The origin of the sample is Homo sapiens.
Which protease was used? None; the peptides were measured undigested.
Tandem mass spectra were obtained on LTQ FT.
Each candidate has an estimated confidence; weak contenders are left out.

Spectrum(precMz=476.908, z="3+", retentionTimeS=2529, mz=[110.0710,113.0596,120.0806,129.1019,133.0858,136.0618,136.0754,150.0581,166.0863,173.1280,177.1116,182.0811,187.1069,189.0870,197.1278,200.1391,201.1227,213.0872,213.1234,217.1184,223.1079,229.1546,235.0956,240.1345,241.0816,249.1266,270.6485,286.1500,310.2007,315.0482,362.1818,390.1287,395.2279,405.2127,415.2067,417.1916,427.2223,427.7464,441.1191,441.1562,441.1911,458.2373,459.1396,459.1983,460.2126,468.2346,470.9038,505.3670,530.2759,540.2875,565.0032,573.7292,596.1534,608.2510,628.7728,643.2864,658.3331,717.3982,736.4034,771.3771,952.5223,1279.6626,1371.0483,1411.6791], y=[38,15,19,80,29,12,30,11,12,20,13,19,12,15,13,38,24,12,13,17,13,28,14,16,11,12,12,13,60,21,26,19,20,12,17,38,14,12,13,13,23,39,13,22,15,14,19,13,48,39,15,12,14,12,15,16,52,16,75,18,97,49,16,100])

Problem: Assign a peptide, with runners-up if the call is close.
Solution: REMLQKELNHM
Match confidence: 99%
Runners-up: none found

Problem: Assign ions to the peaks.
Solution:
mz,ion
658.3331,b5
1279.6626,b10
530.2759,b4
458.2373,b7++
110.0710,immonium H
417.1916,b3
470.9038,prec-H2O+++
771.3771,y6
643.2864,y5
286.1500,b2
150.0581,y1